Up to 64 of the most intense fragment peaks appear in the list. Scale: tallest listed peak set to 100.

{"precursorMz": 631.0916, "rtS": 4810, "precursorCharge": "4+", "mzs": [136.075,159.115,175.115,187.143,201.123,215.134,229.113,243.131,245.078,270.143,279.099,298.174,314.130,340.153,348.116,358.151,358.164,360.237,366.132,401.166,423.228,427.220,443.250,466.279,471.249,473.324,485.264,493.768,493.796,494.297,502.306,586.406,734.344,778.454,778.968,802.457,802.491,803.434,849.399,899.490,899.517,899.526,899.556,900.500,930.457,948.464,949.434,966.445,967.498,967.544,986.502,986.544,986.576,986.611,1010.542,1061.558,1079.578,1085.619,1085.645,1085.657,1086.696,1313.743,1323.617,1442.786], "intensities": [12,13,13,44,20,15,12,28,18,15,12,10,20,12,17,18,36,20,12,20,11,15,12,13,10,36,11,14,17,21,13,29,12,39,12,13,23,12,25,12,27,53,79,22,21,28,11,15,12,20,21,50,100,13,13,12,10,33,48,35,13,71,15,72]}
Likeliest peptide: TLTSVYDSVLEDIVSPSEIIGKR
Confidence in the match: almost certain
Elemental formula: C111H185N27O39; Precursor mass error: +2.0 ppm; Intensity explained: 53%; Precursor neutral mass: 2520.337 Da; Residues whose order the peaks leave open: T1-V5, Y6-V9, S17-E18, G21-R23
Fragment assignments:
m/z 136.075: imm Y
m/z 187.143: a2
m/z 245.078: internal ED
m/z 279.099: internal YD
m/z 298.174: b3-18
m/z 340.153: internal LED-18
m/z 358.164: internal LED
m/z 360.237: y3
m/z 366.132: internal YDS
m/z 401.166: internal SPSE
m/z 427.220: internal PSEI
m/z 443.250: internal SEII
m/z 471.249: internal LEDI
m/z 473.324: y4
m/z 485.264: y9-17(2+)
m/z 586.406: y5
m/z 778.454: y14(2+)
m/z 802.491: y7
m/z 849.399: b8-18
m/z 899.526: y8
m/z 948.464: b9-18
m/z 986.576: y9
m/z 1010.542: y18(2+)
m/z 1061.558: b10-18
m/z 1079.578: b10
m/z 1085.619: y10
m/z 1313.743: y12
m/z 1323.617: b12
m/z 1442.786: y13

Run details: Proteolysis: trypsin.